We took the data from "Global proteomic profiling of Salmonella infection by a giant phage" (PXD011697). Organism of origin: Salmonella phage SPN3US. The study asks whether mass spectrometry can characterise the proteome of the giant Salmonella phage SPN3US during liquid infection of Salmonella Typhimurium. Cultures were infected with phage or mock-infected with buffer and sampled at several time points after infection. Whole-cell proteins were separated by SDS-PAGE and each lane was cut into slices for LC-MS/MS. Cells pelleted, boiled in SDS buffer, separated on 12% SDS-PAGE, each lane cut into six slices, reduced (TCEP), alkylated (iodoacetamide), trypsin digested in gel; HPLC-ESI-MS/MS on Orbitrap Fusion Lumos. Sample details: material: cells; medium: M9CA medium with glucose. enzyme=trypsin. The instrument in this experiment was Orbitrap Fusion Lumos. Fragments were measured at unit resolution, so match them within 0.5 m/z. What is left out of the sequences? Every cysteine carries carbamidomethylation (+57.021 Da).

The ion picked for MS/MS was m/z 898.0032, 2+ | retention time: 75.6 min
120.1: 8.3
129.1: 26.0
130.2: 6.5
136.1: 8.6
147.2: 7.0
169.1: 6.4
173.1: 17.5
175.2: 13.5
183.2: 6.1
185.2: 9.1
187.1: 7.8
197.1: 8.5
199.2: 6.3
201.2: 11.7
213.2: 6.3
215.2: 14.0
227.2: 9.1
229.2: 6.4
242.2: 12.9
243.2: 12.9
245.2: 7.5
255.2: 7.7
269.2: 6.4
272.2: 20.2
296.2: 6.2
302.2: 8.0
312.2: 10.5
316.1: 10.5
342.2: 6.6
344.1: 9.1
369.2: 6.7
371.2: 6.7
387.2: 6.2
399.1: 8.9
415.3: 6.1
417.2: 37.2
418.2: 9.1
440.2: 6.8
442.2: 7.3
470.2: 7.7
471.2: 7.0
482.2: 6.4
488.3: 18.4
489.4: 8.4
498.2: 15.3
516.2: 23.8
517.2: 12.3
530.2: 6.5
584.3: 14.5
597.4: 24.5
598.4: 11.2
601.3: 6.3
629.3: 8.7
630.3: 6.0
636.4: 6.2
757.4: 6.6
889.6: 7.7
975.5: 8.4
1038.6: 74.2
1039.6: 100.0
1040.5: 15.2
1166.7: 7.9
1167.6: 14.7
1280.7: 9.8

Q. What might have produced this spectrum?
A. TAEDVLKPGTADILVPR
Confidence: 99%

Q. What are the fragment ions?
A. b2 (173.1), y1 (175.2), y2-17 (255.2), y2 (272.2), b3 (302.2), y3 (371.2), b4-18 (399.1), b4 (417.2), b4 13C (418.2), a5 (488.3), b5-18 (498.2), b5 (516.2), y5 (597.4), y5 13C (598.4), a6 (601.3), b6 (629.3), b7 (757.4), y10 (1038.6), y11 (1166.7)

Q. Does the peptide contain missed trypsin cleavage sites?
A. There are none.

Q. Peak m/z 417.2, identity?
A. Assignment for m/z 417.2: b4, i.e. the first 4 residues (TAED), charge 1+.